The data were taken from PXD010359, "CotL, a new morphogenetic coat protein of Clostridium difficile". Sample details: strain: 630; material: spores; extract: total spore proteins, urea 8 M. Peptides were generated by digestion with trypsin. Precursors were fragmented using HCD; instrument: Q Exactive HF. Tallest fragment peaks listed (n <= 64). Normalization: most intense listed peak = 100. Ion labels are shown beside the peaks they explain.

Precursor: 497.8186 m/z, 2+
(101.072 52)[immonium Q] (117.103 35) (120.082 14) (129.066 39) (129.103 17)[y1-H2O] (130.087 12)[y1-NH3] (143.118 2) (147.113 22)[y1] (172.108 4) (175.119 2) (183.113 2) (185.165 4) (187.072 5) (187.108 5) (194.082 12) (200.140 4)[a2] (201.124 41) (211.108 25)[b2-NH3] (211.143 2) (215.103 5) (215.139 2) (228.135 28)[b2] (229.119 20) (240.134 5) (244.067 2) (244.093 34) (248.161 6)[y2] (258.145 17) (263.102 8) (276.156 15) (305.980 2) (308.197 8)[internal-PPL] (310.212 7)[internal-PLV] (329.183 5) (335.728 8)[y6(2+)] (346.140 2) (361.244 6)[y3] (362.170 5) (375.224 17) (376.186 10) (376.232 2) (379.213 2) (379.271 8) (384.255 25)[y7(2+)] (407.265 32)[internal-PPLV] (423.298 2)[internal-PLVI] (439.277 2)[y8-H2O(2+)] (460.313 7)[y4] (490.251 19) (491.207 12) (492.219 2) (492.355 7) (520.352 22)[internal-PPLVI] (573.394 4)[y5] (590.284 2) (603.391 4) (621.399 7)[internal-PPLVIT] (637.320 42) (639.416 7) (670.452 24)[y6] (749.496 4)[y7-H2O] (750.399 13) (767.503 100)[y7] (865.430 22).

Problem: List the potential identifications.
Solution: VQPPLVITK
Confidence in the match: near certain
Likely co-fragmented peptide: GADLFDVEK, 2+, precursor 497.25. Ions: 129.07 b2 | 244.09 b3 | 276.16 y2 | 375.22 y3 | 490.25 y4 | 637.32 y5 | 750.40 y6 | 865.43 y7